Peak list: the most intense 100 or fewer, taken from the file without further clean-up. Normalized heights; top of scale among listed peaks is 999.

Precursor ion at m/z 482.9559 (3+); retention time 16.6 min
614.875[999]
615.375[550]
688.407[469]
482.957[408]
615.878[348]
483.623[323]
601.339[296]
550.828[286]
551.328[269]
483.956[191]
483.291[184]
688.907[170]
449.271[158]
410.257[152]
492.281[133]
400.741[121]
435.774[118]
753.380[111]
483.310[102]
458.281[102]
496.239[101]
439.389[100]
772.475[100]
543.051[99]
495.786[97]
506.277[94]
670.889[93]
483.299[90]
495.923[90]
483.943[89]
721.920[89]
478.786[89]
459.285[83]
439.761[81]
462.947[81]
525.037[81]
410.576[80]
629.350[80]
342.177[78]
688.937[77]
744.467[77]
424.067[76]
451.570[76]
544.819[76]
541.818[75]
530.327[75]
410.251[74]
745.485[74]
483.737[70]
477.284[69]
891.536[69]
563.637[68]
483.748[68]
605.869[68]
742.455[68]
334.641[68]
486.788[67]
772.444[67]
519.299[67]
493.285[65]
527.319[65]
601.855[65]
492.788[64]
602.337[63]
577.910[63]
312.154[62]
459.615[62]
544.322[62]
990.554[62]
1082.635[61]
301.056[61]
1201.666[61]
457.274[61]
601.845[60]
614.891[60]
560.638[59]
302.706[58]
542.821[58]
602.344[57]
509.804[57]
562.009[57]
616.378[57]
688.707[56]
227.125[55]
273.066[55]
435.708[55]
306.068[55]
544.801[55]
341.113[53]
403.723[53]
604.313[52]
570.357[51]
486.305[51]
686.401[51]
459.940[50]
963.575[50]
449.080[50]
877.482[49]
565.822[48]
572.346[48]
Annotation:
ion	m/z
y11^2+	614.88
y11^2+ isotope	615.38
y12^2+	688.41
y11^2+ 2nd isotope	615.88
b11^2+	601.34
y10^2+	550.83
y10^2+ isotope	551.33
y12^2+ isotope	688.91
b9^2+	495.79
b10^2+ isotope	544.82
y10-H2O^2+	541.82
y11^3+	410.25
prec-NH3^3+	477.28
y11-H2O^2+	605.87
b9-H2O^2+	486.79
b7-H2O	772.44
internal FKSR	519.30
b10^2+	544.32
b9	990.55
y10-H2O	1082.64
b11	1201.67
y4	457.27
b11^2+ isotope	601.85
b11^2+ 2nd isotope	602.34
y11^2+ 3rd isotope	616.38
y5	570.36
b6-NH3	686.40
b8	877.48
Best candidate: AFKSRISSLPNVK
Conf.: firm, 99%
PTMs: none | Chemical formula: C65H111N19O18 | Error: +7.2 ppm | Bonds covered: 7 of 12 | Neutral mass: 1445.846 Da

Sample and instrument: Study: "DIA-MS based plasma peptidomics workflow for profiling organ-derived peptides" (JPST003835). Organism of origin: Mus musculus. Sample details: material: liver; extract: endogenous peptide extract. Peptides analyzed as is, no protease digest. Spectra were acquired on timsTOF HT.